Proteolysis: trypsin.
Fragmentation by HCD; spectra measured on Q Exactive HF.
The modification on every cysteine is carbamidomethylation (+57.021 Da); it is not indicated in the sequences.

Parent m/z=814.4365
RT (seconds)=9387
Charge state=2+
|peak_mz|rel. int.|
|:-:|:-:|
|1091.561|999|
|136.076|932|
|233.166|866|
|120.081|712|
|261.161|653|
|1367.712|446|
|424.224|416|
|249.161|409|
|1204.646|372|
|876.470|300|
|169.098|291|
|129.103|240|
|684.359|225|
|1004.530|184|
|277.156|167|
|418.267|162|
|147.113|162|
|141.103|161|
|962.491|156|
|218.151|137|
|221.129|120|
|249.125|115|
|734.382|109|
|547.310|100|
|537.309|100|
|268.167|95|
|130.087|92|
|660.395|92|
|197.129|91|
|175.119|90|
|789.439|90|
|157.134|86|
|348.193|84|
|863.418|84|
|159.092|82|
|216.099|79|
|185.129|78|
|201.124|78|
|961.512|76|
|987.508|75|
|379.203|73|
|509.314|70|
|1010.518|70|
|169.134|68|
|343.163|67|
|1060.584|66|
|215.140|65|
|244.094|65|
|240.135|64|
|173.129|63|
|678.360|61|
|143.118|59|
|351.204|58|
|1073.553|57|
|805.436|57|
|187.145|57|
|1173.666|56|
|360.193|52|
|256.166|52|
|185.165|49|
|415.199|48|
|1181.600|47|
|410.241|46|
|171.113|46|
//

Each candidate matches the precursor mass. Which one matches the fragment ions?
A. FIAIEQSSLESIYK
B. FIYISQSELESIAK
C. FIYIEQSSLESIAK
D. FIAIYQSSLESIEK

Selected: B, FIYISQSELESIAK.

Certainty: 99%
Ions assigned: y10+ 1091.561, immonium Y 136.076, a2+ 233.166, immonium F 120.081, b2+ 261.161, y12+ 1367.712, b3+ 424.224, internal IY-CO 249.161, y11+ 1204.646, y8+ 876.470, y1-H2O+ 129.103, y12++ 684.359, y9+ 1004.530, internal IY 277.156, y4+ 418.267, y1+ 147.113, y2+ 218.151, y5+ 547.310, b4+ 537.309, y1-NH3+ 130.087, y6+ 660.395, y7+ 789.439, internal IA-CO 157.134, internal SQ 216.099, internal IA 185.129, y2-NH3+ 201.124, y9-NH3+ 987.508, a4+ 509.314, y10-H2O+ 1073.553, precursor-H2O++ 805.436